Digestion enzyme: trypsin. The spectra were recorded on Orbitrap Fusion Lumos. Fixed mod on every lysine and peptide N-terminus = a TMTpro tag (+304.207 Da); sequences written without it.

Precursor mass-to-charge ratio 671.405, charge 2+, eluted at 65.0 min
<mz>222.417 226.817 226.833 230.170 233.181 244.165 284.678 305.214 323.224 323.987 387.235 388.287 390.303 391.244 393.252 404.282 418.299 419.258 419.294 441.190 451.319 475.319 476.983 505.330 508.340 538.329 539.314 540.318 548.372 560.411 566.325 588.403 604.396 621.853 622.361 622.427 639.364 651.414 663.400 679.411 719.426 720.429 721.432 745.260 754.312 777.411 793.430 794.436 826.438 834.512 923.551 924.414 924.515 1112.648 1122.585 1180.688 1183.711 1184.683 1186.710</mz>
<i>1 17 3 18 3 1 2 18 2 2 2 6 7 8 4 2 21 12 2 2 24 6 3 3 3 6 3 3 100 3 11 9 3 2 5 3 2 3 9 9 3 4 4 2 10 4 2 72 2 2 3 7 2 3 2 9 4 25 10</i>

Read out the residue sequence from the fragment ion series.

The precursor appears at m/z 671.405 with charge 2+; its neutral mass is 1340.795 Da.

Series: y; read from: C-terminus; start: water plus a proton (19.018):
y1 451.319: +432.301 = K(+304.21)
y2 548.372: +97.053 = P
y3 663.400: +115.028 = D
y4 720.429: +57.029 = G
y6 924.515: +204.086 = a gap, perhaps F + G
MH+ - last y ion: 417.29 = L/I with the terminal +304.21

b ions read from the N-terminal end; the starting point is a proton (1.007):
b1 418.299: +417.292 = L/I with the terminal +304.21
b2 475.319: +57.020 = G
b4 679.411: +204.092 = a gap, perhaps F + G
b5 794.436: +115.025 = D
Step from the final b ion to the whole peptide (MH+ - H2O): 529.36 = a gap, perhaps K(+304.21) + P

Across the two ladders, b 475.319 to the complement of y 720.429: 147.06 = F

LGFGDPK matches; calculated mass 1340.795 Da. The masses do not tell L from I, so that choice is not read from the ladders.

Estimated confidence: 99%
Interpreted peaks: 451.319 [y1] | 548.372 [y2] | 663.400 [y3] | 720.429 [y4] | 924.515 [y6] | 418.299 [b1] | 475.319 [b2] | 679.411 [b4] | 794.436 [b5] | 390.303 [a1] | 651.414 [a4] | 305.214 [intact tag]